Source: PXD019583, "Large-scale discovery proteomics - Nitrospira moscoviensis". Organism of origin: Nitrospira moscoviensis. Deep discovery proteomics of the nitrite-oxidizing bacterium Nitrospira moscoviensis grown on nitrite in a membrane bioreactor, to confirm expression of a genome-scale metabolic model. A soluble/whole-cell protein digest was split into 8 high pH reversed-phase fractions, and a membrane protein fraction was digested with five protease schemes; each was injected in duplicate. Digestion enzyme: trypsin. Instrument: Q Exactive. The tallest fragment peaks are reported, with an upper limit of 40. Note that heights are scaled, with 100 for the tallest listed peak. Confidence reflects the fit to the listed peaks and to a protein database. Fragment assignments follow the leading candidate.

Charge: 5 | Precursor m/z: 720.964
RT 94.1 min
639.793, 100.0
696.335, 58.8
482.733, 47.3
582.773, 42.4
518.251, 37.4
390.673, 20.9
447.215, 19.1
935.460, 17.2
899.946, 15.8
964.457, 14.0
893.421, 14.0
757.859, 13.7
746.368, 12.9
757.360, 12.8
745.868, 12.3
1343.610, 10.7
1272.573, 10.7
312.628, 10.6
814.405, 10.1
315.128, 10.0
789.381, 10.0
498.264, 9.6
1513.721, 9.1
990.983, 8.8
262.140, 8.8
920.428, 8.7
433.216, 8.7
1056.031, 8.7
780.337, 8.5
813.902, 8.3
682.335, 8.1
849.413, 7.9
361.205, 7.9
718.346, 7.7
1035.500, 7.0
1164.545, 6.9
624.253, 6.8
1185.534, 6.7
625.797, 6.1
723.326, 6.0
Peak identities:
y2+ 262.140
y3+ 361.205
y4+ 498.264
y6+ 718.346
y7+ 789.381
y8+ 920.428
y10+ 1185.534
y11+ 1272.573
y12+ 1343.610
y14+ 1513.721
y14++ 757.360
y15++ 813.902
y16++ 849.413
y17++ 899.946
y18++ 935.460
y20++ 1056.031
b5+ 624.253
b5++ 312.628
b7+ 780.337
b7++ 390.673
b8+ 893.421
b8++ 447.215
b9+ 964.457
b9++ 482.733
b10+ 1035.500
b10++ 518.251
b11+ 1164.545
b11++ 582.773
b12++ 639.793
b13++ 696.335
b14++ 745.868
y19-NH3++ 990.983
internal AEN 315.128
b14++ M+1 746.368
y14++ M+1 757.859
y15++ M+1 814.405
ID: HAYHDVGLAAENLVLQATALGLASHQMAGYHVDK
Conf.: 0.99
Also possible: none
Elemental formula: C159H246N46O48S
Calculated mass: 3599.7943 Da
Explained intensity: 96%
Cleavages seen: 23 of 33
Order not fixed by the main ion series: H1-D5, V6-G7, L15-Q16, G21-L22, H25-Q26, G29-Y30, D33-K34